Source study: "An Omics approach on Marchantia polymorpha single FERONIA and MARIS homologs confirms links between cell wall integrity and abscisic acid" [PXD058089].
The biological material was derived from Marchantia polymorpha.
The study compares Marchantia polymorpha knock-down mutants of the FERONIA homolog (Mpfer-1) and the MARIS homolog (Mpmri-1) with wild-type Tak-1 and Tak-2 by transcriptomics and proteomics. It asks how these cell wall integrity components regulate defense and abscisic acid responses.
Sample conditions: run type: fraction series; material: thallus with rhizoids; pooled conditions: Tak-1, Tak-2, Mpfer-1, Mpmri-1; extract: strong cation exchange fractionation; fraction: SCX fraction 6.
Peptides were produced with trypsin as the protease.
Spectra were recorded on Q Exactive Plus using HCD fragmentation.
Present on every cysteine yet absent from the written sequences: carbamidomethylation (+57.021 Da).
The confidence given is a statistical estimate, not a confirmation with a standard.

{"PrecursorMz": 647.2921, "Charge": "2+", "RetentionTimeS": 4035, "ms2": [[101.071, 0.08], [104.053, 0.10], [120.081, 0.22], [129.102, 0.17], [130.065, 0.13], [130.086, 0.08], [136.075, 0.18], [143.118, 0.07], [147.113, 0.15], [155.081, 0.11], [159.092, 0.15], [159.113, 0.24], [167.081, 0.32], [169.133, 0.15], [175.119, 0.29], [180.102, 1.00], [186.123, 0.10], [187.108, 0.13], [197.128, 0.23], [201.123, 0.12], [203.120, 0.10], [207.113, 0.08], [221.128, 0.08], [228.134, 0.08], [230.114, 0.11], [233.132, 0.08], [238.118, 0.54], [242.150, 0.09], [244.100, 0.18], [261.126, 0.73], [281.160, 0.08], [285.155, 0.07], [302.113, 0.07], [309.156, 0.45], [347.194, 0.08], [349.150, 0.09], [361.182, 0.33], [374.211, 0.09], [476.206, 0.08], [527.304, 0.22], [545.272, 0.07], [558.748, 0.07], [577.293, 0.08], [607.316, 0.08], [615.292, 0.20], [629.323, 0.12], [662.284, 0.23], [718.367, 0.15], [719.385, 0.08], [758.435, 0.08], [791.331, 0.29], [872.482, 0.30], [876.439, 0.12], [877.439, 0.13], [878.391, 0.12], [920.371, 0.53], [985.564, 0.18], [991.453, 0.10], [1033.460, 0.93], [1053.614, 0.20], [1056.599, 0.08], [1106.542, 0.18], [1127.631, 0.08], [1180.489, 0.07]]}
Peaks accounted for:
ion	m/z
y8	1033.460
b2	261.126
y7	920.371
y3	361.182
y1	175.119
y6	791.331
y5	662.284
b2-CH4SO	197.128
precursor-CH4SO++	615.292
imm(W)	159.092
imm(M)	104.053
b3	374.211
a2	233.132
y4	476.206
y9	1180.489
Ranking: {"LM[Oxidation]IEEWDGER": 0.99}
Monoisotopic mass: 1292.5707 Da; Explained intensity: 36%; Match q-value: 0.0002; Order not fixed by the main ion series: G8-E9